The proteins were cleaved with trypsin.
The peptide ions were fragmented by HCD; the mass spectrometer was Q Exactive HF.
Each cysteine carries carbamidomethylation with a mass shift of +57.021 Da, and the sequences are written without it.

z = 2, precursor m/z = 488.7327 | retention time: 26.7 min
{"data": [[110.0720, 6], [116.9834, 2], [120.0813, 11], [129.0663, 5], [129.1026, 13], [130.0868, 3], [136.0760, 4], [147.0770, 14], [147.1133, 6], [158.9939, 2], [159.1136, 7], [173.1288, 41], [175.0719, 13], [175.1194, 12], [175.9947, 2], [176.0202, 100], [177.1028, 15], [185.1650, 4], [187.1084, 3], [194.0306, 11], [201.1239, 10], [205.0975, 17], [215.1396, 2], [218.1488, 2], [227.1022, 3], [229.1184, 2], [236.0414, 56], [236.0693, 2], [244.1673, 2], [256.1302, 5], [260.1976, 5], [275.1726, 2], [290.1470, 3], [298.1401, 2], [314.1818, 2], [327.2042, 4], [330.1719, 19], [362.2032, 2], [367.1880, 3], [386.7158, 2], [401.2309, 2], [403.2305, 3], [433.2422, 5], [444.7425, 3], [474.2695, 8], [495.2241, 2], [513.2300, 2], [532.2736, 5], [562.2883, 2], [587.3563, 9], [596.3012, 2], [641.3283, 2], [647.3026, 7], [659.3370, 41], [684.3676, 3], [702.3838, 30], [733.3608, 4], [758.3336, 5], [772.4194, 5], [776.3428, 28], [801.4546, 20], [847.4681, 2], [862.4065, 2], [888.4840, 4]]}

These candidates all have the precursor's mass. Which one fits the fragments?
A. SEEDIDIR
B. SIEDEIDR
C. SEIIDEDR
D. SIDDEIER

Final answer: B, SIEDEIDR. How many b and y ions match? 2 for A, 7 for B, 4 for C and 3 for D.

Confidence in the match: 0.99
What each peak is: 173.1288 is a(2)+, 776.3428 is y(6)+, 175.1194 is y(1)+, 201.1239 is b(2)+, 647.3026 is y(5)+, 532.2736 is y(4)+, 758.3336 is y(6)-H2O+, 403.2305 is y(3)+, 290.1470 is y(2)+